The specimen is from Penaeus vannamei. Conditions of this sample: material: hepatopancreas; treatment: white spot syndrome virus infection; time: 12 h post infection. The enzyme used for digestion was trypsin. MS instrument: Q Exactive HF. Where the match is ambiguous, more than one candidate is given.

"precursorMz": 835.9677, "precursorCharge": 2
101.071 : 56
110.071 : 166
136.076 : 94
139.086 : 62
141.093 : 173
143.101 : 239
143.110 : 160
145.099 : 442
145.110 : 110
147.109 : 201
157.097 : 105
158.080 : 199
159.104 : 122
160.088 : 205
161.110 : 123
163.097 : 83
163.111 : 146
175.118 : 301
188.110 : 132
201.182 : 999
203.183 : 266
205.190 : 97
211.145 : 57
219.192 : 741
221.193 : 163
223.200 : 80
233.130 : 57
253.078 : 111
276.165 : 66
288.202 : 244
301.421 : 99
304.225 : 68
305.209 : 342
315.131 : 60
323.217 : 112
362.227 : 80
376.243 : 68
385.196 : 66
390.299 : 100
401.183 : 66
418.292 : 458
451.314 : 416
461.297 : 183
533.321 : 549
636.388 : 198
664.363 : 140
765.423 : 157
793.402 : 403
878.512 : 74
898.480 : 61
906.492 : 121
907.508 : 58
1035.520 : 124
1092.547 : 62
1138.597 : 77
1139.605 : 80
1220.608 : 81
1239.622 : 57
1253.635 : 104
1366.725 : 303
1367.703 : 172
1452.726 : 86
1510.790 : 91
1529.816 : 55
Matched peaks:
ion	m/z
b2	533.32
b1	418.29
y1	451.31
b4	793.40
whole tag	305.21
y3	636.39
y4	765.42
b3	664.36
b6	1035.52
b5	906.49
y8	1253.64
a1	390.30
b8	1220.61
y7+i	1139.61
y7	1138.60
y5	878.51
b7	1092.55
imm(Q)	101.07
Best candidate: (+304.21)-LDMEIEGQK(+304.21)
ID confidence: 99%
Theoretical neutral mass: 1669.9170 Da | Precursor error: +2.3 ppm | Intensity explained: 32% | Bonds covered: 8 of 8 | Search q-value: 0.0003 | Protein match: SWI/SNF Subunit INI1 DNA binding domain-containing protein (C7M84_012209, A0A423SZX9) | Residues: 180-188 | Neutral mass: 1669.921 Da